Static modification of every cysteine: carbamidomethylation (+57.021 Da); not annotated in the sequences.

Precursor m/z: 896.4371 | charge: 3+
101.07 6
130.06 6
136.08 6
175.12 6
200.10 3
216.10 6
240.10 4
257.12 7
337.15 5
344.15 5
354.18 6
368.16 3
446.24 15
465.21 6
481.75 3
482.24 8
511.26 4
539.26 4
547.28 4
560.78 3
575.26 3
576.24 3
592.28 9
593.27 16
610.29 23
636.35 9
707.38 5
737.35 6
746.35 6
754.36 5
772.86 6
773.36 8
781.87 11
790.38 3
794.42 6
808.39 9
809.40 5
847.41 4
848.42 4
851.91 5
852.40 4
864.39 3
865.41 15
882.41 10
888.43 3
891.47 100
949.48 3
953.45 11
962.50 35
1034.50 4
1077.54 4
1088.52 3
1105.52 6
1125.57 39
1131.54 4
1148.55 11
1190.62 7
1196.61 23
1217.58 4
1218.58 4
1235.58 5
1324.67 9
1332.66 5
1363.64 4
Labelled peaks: 101.07 -> a(1), 136.08 -> imm Y, 175.12 -> y(1), 200.10 -> int(QA), 216.10 -> int(SQ), 257.12 -> int(QQ), 337.15 -> b(3)-NH3, 344.15 -> int(SQQ), 354.18 -> b(3), 446.24 -> y(9)++, 465.21 -> b(4)-NH3, 481.75 -> y(10)++, 482.24 -> b(4), 539.26 -> int(PTGPW), 592.28 -> b(5)-H2O, 593.27 -> b(5)-NH3, 610.29 -> b(5), 636.35 -> y(6), 707.38 -> y(7), 790.38 -> b(7)-H2O, 794.42 -> y(8), 808.39 -> b(7), 847.41 -> b(8)-H2O, 848.42 -> b(8)-H2O M+1, 865.41 -> b(8), 891.47 -> y(9), 962.50 -> y(10), 1125.57 -> y(11), 1148.55 -> b(10), 1196.61 -> y(12), 1217.58 -> b(11)-H2O, 1218.58 -> b(11)-H2O M+1, 1235.58 -> b(11), 1324.67 -> y(13), 1363.64 -> b(12)
Rank 1: QPQQQPTGPWSQQAYAPSAGGSFLR
How sure: 0.99
PTMs: none
Molecular formula: C119H175N35O37
Explained intensity: 74%
Backbone bonds with an ion: 16 of 24
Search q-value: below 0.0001
Measured neutral mass: 2686.289 Da
Residues the ladder does not order: Q1-Q3, P6-T7, P9-W10, G20-L24

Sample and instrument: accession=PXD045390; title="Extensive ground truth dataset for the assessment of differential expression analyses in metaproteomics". FASP (pure cultures, matrix 1) or S-Trap (matrices 2, 3) lysis and tryptic digestion, C18 desalting; peptides mixed at defined ratios; 1 µg on 75 cm C18 nanoLC, 140 min gradient, Orbitrap Exploris 480 DDA top15. For digestion, trypsin was used. The instrument in this experiment was Orbitrap Exploris 480; ions were fragmented by HCD.